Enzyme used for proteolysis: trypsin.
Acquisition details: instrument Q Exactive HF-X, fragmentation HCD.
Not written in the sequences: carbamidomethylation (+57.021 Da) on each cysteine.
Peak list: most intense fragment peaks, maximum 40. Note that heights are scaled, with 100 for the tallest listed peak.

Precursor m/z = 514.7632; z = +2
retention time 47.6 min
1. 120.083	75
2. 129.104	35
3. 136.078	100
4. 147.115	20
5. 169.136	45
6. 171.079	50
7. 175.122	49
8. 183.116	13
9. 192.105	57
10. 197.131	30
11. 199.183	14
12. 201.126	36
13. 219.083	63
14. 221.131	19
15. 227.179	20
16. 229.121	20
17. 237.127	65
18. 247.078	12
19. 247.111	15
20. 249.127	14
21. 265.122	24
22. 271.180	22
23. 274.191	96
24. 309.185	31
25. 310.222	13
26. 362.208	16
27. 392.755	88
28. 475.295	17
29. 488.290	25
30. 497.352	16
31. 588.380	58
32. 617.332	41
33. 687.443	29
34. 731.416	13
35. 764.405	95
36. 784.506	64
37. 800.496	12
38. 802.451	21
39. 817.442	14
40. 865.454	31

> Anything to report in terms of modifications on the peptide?
No modifications to list.

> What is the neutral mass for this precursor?
1027.512 Da, which is the difference m/z − 1.00728 multiplied by 2.

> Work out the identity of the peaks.
120.083 (immonium F); 136.078 (immonium Y); 175.122 (y1); 201.126 (internal EV-CO); 221.131 (internal TF-CO); 229.121 (internal EV); 237.127 (a2); 247.111 (b2-H2O); 249.127 (internal TF); 265.122 (b2); 274.191 (y2); 488.290 (y4); 617.332 (y5); 764.405 (y6); 865.454 (y7)

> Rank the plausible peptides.
YTFEVDVR
Estimated confidence: 99%

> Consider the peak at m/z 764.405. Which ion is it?
The peak at m/z 764.405 comes from y6, that is, the last 6 residues (FEVDVR), charge 1+.

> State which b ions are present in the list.
b2.

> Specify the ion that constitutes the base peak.
Assignment for m/z 136.078: immonium Y, i.e. the immonium ion of tyrosine.